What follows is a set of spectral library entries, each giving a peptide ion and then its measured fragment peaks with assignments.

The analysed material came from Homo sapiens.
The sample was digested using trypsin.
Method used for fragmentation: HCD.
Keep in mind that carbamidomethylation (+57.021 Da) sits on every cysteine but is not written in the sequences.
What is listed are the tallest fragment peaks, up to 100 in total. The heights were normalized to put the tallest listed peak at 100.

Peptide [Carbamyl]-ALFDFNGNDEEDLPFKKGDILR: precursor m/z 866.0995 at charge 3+
120.080 [68] [Imm-F]
127.086 [6]
129.102 [37]
132.766 [6]
157.133 [16]
175.118 [31] [y1]
185.128 [10]
200.139 [21] [a2]
217.096 [6]
227.101 [8]
228.123 [5]
228.134 [93] [b2]
233.164 [19] [int(LF-CO)]
235.107 [24] [int(FD-CO)]
244.092 [16]
245.128 [11] [int(PF)]
261.159 [8] [int(LF)]
262.117 [7] [int(FN)]
263.102 [29] [int(FD)]
288.202 [24] [y2]
300.155 [9]
343.160 [10]
356.107 [9]
358.174 [8]
370.903 [6]
373.221 [11] [int(PFK)]
375.202 [9] [b3]
376.185 [40] [int(LFD)]
384.112 [6]
392.158 [6]
401.140 [9] [int(NGND)]
401.285 [43] [y3]
445.500 [6]
447.221 [11]
490.227 [10] [b4]
513.842 [6]
516.312 [7] [y4]
537.326 [23] [y9 2+]
548.209 [8]
573.334 [46] [y5]
593.865 [17] [y10 2+]
650.951 [6]
694.998 [7]
701.429 [44] [y6]
714.670 [6]
716.399 [9]
757.228 [8]
762.924 [6]
772.421 [9]
777.688 [6]
778.329 [11]
780.419 [7] [y13 2+]
780.921 [18]
785.031 [6]
824.436 [6]
829.519 [19] [y7]
833.906 [6]
837.931 [9] [y14 2+]
838.437 [20]
884.681 [12]
895.457 [9]
900.006 [6]
915.449 [10]
921.313 [6]
923.462 [25] [y16 2+]
936.288 [6]
971.972 [12] [y17-NH3 2+]
972.469 [20] [y17-NH3 2+ isotope]
977.590 [12]
980.990 [28]
1019.564 [6]
1046.500 [7]
1054.013 [10] [y18 2+]
1060.513 [7]
1073.483 [6]
1073.643 [100] [y9]
1103.521 [23]
1108.747 [6]
1112.034 [28]
1147.608 [6]
1148.607 [9]
1176.071 [7] [y20-H2O 2+]
1176.269 [6]
1176.569 [11] [y20-NH3 2+]
1186.078 [21]
1186.724 [28] [y10]
1188.720 [14]
1224.003 [7]
1301.741 [14] [y11]
1302.747 [19] [y11 isotope]
1414.771 [7]
1430.780 [14] [y12]
1444.730 [7]
1560.824 [7]
1602.342 [6]
1674.876 [6] [y14]
1675.841 [11]
1704.898 [8]
1718.166 [6]
1841.712 [6]
Probability correct: 99%

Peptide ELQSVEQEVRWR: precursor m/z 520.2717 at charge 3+
110.072 [9]
115.051 [3]
120.081 [11]
129.066 [5]
129.102 [6]
136.076 [4]
141.066 [2]
145.097 [10]
147.113 [4]
158.092 [3] [y1-NH3]
159.092 [4] [Imm-W]
159.113 [7] [int(SV-CO)]
169.098 [4] [int(SV-H2O)]
169.134 [4]
173.093 [4]
175.119 [14] [y1]
183.150 [9]
187.108 [4] [int(SV)]
197.129 [43]
198.088 [4]
211.145 [4]
212.103 [2]
215.139 [31] [a2]
217.081 [2]
225.123 [12] [b2-H2O]
230.077 [11]
240.098 [3]
242.150 [4] [int(LQ)]
243.133 [3] [b2]
244.165 [2]
245.077 [9]
252.135 [2]
279.117 [2]
284.125 [2]
299.061 [5]
300.063 [6]
302.098 [3]
303.214 [3]
306.161 [6]
308.687 [11] [y4 2+]
331.125 [3]
341.110 [4]
353.183 [13] [b3-H2O]
359.119 [7]
361.199 [4] [y2]
372.199 [3]
373.211 [3] [y5 2+]
405.177 [2]
412.184 [5]
413.166 [2]
422.205 [11]
428.730 [4] [y6-NH3 2+]
430.194 [4]
433.557 [12]
437.239 [16] [y6 2+]
440.214 [5] [b4-H2O]
453.228 [19]
492.756 [9] [y7-H2O 2+]
500.273 [5] [y3-NH3]
501.760 [41] [y7 2+]
509.239 [2]
532.284 [3]
534.282 [2]
542.791 [27]
551.294 [22] [y8 2+]
578.312 [6]
584.269 [58]
585.807 [5] [y9-H2O 2+]
586.300 [4] [y9-NH3 2+]
594.810 [100] [y9 2+]
599.338 [4] [y4-NH3]
616.367 [3] [y4]
626.837 [27]
641.323 [10]
645.371 [10]
649.834 [12] [y10-H2O 2+]
650.328 [43] [y10-NH3 2+]
658.839 [44] [y10 2+]
683.336 [40]
687.370 [3]
693.817 [3]
710.386 [2]
728.386 [5] [y5-NH3]
744.437 [5]
765.327 [2]
794.376 [3]
812.378 [11]
818.446 [4]
820.510 [2]
852.359 [4]
856.440 [4] [y6-NH3]
873.483 [5]
927.412 [3]
931.525 [3]
985.494 [5] [y7-NH3]
987.513 [4]
1039.448 [2]
1084.579 [12]
1155.605 [2]
1252.663 [3]
Probability correct: 99%

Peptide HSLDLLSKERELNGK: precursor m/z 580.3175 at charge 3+
110.071 [100] [Imm-H]
114.545 [2]
120.080 [33]
122.095 [2]
123.103 [2]
124.034 [2]
129.102 [38] [y1-H2O]
129.108 [2]
130.086 [7] [y1-NH3]
136.075 [5]
147.112 [16] [y1]
156.075 [3]
173.127 [6] [int(SL-CO)]
182.128 [5]
183.112 [7] [int(SL-H2O)]
186.090 [4]
197.101 [3] [a2]
200.138 [5] [int(LN-CO)]
201.122 [5] [int(SL)]
204.134 [12] [y2]
210.123 [3]
214.083 [3]
215.138 [9] [int(EL-CO)]
216.135 [4] [y4 2+]
225.097 [34] [b2]
227.173 [4] [int(LL)]
228.133 [5] [int(LN)]
229.118 [4] [int(LD)]
243.131 [4] [int(EL)]
249.123 [21]
277.117 [4]
287.006 [5]
290.159 [7]
316.148 [19] [int(SLD)]
318.173 [7] [y3]
319.023 [3]
337.660 [4]
343.161 [3]
356.070 [6]
357.066 [21]
358.065 [15]
435.194 [8] [b4-H2O]
438.241 [4]
439.225 [5]
439.469 [8]
453.206 [17] [b4]
458.230 [4]
484.186 [4]
513.268 [5]
530.783 [12] [y9 2+]
538.288 [4]
539.228 [5]
562.295 [7]
566.291 [21] [b5]
568.313 [5]
568.639 [23]
568.972 [28]
570.789 [4]
574.313 [89] [p-H2O 3+]
611.277 [18]
635.358 [5] [y11-NH3 2+]
643.870 [19] [y11 2+]
685.360 [5]
699.786 [7]
701.385 [15] [y12 2+]
702.398 [6]
716.395 [6] [y6]
733.367 [4]
739.334 [15]
749.419 [7] [y13-NH3 2+]
757.928 [24] [y13 2+]
759.898 [6] [b13-NH3 2+]
792.429 [15] [y14-H2O 2+]
797.422 [6]
801.443 [61] [y14 2+]
802.457 [11]
806.429 [30]
810.371 [8]
845.449 [15] [y7]
914.464 [6]
973.541 [6] [y8]
1043.536 [14] [y9-NH3]
1060.572 [25] [y9]
Probability correct: 99%

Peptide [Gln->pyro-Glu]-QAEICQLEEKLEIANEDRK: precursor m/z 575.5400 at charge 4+
111.044 [12]
120.080 [28]
120.587 [7]
129.102 [53] [y1-H2O]
133.085 [85]
136.075 [62]
137.060 [10]
147.112 [14] [y1]
175.095 [11]
175.117 [21]
177.112 [14]
185.164 [11]
195.111 [14]
197.128 [13]
202.462 [9]
207.111 [9]
215.137 [27]
223.106 [15]
229.118 [12]
240.133 [14]
243.132 [13]
303.213 [22] [y2]
311.639 [10]
341.180 [14]
352.149 [18]
355.068 [100]
369.174 [43]
418.236 [13] [y3]
439.315 [48]
451.261 [19]
482.261 [42]
547.286 [13] [y4]
585.267 [18]
597.005 [15]
645.312 [27]
661.322 [77] [y5]
663.326 [16] [b11 2+]
672.846 [66] [y11 2+]
713.325 [23]
727.854 [16] [b12 2+]
728.361 [41] [y12-H2O 2+]
732.363 [65] [y6]
826.397 [20]
845.436 [16] [y7]
901.514 [17]
1552.197 [15]
1684.669 [19]
2191.873 [18]
Probability correct: 90%